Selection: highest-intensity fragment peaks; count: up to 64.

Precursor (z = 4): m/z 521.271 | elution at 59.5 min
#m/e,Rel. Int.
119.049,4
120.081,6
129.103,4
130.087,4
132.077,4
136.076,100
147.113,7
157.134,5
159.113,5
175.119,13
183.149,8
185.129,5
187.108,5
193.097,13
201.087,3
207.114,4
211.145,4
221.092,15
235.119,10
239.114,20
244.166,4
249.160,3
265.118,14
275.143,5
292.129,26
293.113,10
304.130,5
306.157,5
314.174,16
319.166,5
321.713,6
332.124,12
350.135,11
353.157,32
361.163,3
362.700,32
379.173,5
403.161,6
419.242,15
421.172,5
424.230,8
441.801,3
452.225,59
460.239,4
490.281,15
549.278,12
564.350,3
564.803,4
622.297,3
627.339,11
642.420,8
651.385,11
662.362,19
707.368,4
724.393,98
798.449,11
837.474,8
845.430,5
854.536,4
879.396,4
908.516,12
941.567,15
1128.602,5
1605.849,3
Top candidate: THNVPIYEGYALPHAIMR (prob. 0.99)
Elemental formula: C95H144N26O25S | Calculated mass: 2081.0517 Da | Residues the ladder does not order: T1-H2, Y7-E8, G9-Y10
Ion assignments:
  175.119 y1
  306.157 y2
  419.242 y3
  490.281 y4
  627.339 y5
  314.174 y5++
  724.393 y6
  362.700 y6++
  837.474 y7
  908.516 y8
  1128.602 y10
  564.803 y10++
  239.114 b2
  353.157 b3
  452.225 b4
  549.278 b5
  275.143 b5++
  662.362 b6
  707.368 y6-NH3
  424.230 a4
  157.134 int AL-CO
  183.149 int PI-CO
  185.129 int AL
  193.097 int GY-CO
  211.145 int PI
  221.092 int GY
  235.119 int PH
  265.118 int YE-CO
  292.129 int GYA
  293.113 int YE
  332.124 int YEG-H2O
  350.135 int YEG
  421.172 int EGYA
  136.076 Y immonium

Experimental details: Taxon: Homo sapiens. Conditions of this sample: clinical group: histologically normal; time: adult; material: colon; extract: basic reversed-phase peptide fractionation; method: basic reversed-phase fractionation, LTQ Orbitrap Elite; fraction: 20. Fragmentation was done with HCD.